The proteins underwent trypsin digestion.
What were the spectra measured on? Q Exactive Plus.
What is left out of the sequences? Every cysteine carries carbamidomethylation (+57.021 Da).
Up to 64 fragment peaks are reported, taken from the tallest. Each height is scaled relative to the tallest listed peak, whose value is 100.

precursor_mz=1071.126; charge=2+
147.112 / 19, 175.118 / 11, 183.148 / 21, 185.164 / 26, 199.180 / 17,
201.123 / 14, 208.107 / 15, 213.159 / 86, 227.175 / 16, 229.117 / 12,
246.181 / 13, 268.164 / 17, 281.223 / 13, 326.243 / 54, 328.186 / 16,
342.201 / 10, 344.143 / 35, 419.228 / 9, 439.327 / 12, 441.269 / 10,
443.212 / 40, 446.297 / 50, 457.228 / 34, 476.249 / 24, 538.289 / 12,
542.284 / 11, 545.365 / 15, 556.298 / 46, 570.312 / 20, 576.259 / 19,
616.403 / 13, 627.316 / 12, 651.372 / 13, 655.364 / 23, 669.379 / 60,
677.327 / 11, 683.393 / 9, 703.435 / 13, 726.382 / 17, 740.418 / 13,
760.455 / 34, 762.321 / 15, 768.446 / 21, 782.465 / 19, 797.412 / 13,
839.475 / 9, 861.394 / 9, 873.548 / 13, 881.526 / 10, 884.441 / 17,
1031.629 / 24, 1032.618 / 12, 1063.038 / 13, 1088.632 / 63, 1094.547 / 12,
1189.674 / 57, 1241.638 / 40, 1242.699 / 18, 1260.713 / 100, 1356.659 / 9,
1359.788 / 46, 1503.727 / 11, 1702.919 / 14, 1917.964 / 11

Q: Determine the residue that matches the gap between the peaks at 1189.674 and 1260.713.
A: The peaks are 71.039 apart, matching alanine (A) with residue mass 71.037.

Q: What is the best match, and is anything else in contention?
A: VLIIDDLVATGGTLGSAVSLVK (very strong)

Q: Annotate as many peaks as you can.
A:
147.112	y1
185.164	a2
199.180	int(LI-CO)
201.123	int(SL)
213.159	b2
227.175	int(LI)
229.117	int(ID)
246.181	y2
326.243	b3
328.186	int(DLV)
342.201	int(IID)
344.143	int(IDD)
439.327	b4
443.212	int(DDLV)
446.297	y4
457.228	int(IIDD)
545.365	y5
616.403	y6
651.372	b6-H2O
669.379	b6
703.435	y7
760.455	y8
782.465	b7
873.548	y9
881.526	b8
1088.632	y12
1189.674	y13
1242.699	y14-H2O
1260.713	y14
1359.788	y15
1702.919	y18

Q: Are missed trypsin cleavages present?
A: None.